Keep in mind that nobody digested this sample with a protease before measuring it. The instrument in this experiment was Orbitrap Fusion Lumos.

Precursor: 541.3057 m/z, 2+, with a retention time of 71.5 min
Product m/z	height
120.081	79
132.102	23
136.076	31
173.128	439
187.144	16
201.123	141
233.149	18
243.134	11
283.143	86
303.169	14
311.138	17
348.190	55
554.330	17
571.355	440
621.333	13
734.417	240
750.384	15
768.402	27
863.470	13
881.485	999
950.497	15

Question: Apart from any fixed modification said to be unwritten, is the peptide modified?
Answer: No reportable modification.

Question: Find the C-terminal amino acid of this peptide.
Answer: L/I, leucine or isoleucine.

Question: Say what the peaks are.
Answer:
132.102 → y1 +L
571.355 → y5
734.417 → y6 +Y
881.485 → y7 +F
201.123 → b2 +SI
348.190 → b3 +F
863.470 → b7
554.330 → y5-NH3
173.128 → a2
283.143 → FY-CO internal
311.138 → FY internal
120.081 → immonium F
136.076 → immonium Y

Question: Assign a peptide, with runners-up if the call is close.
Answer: SIFYPRVSL
ID confidence: confident